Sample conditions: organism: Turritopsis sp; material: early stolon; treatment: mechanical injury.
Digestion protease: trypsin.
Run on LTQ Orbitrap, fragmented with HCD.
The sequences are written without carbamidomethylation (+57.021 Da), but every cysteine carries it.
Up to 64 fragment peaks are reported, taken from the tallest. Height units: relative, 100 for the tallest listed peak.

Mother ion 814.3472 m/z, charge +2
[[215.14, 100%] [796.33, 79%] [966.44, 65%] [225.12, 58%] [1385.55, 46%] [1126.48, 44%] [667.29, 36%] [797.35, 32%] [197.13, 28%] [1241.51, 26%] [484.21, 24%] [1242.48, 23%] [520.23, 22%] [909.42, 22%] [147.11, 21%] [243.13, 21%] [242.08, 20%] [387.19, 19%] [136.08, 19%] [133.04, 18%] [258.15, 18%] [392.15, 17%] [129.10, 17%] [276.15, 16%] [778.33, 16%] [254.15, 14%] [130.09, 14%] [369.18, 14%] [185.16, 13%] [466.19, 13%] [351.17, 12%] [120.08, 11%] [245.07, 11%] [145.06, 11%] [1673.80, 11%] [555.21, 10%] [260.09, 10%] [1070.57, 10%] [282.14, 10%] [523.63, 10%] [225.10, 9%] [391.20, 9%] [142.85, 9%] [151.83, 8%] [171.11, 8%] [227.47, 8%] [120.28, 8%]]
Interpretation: ELGSDCGIEFDEEK
Estimated probability: 0.99
Other contenders: none found
Molecular formula: C67H102N16O29S | Theoretical neutral mass: 1626.6719 Da | Mass error: +4.9 ppm | Explained intensity: 76% | Residues the ladder does not order: E1-L2, G3-S4, D11-E12
Peak annotations: 147.11 is y_1+; 276.15 is y_2+; 520.23 is y_4+; 667.29 is y_5+; 796.33 is y_6+; 909.42 is y_7+; 966.44 is y_8+; 1126.48 is y_9+; 1241.51 is y_10+; 1385.55 is y_12+; 243.13 is b_2+; 387.19 is b_4+; 129.10 is y_1-H2O+; 130.09 is y_1-NH3+; 258.15 is y_2-H2O+; 778.33 is y_6-H2O+; 225.12 is b_2-H2O+; 282.14 is b_3-H2O+; 369.18 is b_4-H2O+; 484.21 is b_5-H2O+; 215.14 is a_2+; 145.06 is GS internal; 171.11 is LG internal; 242.08 is GSD-H2O internal; 245.07 is DE internal; 260.09 is GSD internal; 392.15 is EFD internal; 120.08 is imm. F; 133.04 is imm. C(cam)